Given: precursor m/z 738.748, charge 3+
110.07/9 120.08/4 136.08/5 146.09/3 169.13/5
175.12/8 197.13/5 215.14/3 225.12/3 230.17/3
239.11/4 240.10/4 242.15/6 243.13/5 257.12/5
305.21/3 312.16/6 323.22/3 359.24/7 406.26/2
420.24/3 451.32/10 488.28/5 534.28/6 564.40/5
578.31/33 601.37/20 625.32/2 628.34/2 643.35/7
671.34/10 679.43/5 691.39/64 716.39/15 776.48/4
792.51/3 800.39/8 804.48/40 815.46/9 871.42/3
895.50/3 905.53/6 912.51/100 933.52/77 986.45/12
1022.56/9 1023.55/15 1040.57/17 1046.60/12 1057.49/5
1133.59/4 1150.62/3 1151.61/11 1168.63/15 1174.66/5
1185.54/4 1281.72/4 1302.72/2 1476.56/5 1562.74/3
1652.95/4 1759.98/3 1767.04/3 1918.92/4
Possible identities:
  [+304.2071]-TGDLLEIQQPVDLEALR	0.99
Matched intensity: 79%; Bond coverage: 14 of 16; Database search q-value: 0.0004; From protein: 5-oxoprolinase (Oplah, P97608); Protein's organism: Rattus norvegicus; Order taken from the database: G2-D3, A15-L16
Ion assignments: [(169.13, "int PV-CO"), (175.12, "y1"), (197.13, "int PV"), (215.14, "int LE-CO"), (225.12, "int LE-H2O"), (242.15, "int IQ"), (243.13, "int LE"), (257.12, "int QQ"), (305.21, "intact tag"), (312.16, "int PVD"), (359.24, "y3"), (406.26, "b1"), (488.28, "y4"), (578.31, "b3"), (601.37, "y5"), (625.32, "int PVDLEA"), (691.39, "b4"), (716.39, "y6"), (776.48, "a5"), (804.48, "b5"), (815.46, "y7"), (895.50, "y8-NH3"), (905.53, "a6"), (912.51, "y8"), (933.52, "b6"), (1022.56, "y9-H2O"), (1023.55, "y9-NH3"), (1040.57, "y9"), (1046.60, "b7"), (1150.62, "y10-H2O"), (1151.61, "y10-NH3"), (1168.63, "y10"), (1174.66, "b8"), (1281.72, "y11"), (1302.72, "b9")]

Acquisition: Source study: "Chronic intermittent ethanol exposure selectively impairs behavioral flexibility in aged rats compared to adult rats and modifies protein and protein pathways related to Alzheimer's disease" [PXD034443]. The sample was taken from Rattus norvegicus. Conditions of this sample: material: hippocampus; time: young adult (8 weeks old at start); tmt mix: ethanol gavage and water gavage rats; fraction: 19. Proteolysis: trypsin. The mass spectrometer used for acquisition was Q Exactive HF.